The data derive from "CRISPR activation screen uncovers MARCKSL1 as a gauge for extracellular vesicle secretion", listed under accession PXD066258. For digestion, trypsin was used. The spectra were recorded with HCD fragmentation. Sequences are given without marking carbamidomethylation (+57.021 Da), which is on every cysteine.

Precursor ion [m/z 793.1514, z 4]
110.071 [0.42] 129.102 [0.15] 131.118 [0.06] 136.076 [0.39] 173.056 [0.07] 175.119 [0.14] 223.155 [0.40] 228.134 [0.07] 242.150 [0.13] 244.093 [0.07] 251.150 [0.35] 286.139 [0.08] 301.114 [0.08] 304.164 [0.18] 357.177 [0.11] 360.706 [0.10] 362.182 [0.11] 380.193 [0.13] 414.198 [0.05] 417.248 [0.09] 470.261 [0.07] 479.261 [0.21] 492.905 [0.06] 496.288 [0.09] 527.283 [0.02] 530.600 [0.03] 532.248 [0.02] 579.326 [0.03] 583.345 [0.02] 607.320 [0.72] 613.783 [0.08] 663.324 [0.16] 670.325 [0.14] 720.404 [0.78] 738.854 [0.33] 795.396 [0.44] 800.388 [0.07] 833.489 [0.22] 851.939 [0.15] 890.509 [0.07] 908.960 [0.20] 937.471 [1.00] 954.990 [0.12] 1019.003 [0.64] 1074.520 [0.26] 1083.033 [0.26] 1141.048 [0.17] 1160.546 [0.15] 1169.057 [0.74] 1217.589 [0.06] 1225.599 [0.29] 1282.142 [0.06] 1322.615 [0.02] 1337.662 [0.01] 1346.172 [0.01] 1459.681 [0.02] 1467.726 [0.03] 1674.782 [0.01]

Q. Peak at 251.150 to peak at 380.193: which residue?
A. The match is glutamate (E): gap 129.043, residue mass 129.043.

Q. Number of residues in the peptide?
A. Residues: 26.

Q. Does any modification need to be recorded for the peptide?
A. The answer is no.

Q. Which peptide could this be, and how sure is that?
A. HIEVQILGDQYGNILHLYERDCSIQR (confidence 99%)

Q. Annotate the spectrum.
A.
175.119,y1
663.324,y5
532.248,y8(2+)
613.783,y9(2+)
670.325,y10(2+)
738.854,y11(2+)
492.905,y11(3+)
795.396,y12(2+)
530.600,y12(3+)
851.939,y13(2+)
908.960,y14(2+)
937.471,y15(2+)
1019.003,y16(2+)
1083.033,y17(2+)
1169.057,y19(2+)
1225.599,y20(2+)
1282.142,y21(2+)
1346.172,y22(2+)
251.150,b2
380.193,b3
479.261,b4
607.320,b5
304.164,b5(2+)
720.404,b6
360.706,b6(2+)
833.489,b7
417.248,b7(2+)
890.509,b8
1467.726,b13
1322.615,y10-NH3
1459.681,y11-NH3
1074.520,y17-NH3(2+)
1160.546,y19-NH3(2+)
1337.662,y22-NH3(2+)
362.182,b3-H2O
223.155,a2
579.326,a5
173.056,int GD
228.134,int VQ
242.150,int QI
244.093,int DQ
286.139,int LGD
301.114,int GDQ
357.177,int EVQ
414.198,int LGDQ
470.261,int IEVQ
110.071,imm H
136.076,imm Y

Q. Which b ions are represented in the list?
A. b2, b3, b4, b5, b6, b7, b8 and b13.

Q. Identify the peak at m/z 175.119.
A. m/z 175.119 represents y1, namely the last residue (R), charge 1+.

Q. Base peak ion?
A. What appears at m/z 937.471 is y15(2+), namely the last 15 residues (GNILHLYERDCSIQR), charge 2+.

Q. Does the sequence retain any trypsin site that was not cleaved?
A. It contains 1, located after R20.